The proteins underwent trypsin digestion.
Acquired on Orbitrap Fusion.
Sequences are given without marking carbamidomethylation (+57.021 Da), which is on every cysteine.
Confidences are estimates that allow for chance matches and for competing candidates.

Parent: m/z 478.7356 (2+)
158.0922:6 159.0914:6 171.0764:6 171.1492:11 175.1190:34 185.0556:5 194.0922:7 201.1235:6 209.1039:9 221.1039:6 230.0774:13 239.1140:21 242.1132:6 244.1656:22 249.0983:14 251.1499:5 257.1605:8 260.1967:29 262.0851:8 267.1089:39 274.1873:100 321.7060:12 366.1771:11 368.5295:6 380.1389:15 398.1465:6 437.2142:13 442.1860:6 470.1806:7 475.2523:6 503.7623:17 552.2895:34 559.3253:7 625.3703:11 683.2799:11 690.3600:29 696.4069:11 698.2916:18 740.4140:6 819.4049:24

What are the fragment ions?
158.0922 → y1-NH3
175.1190 → y1
239.1140 → a2
249.0983 → b2-H2O
257.1605 → y2-NH3
267.1089 → b2
274.1873 → y2
380.1389 → b3-H2O
398.1465 → b3
559.3253 → y5
683.2799 → b6
690.3600 → y6
819.4049 → y7

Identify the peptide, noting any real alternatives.
HEMIGDVR
Confidence in the match: firm, 99%

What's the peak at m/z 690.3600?
m/z 690.3600, ion y6, the last 6 residues (MIGDVR), charge 1+.

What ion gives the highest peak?
The peak at m/z 274.1873 is y2: the last 2 residues (VR), charge 1+.

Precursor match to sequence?
A theoretical m/z of 478.7346 puts the error at +2.2 ppm.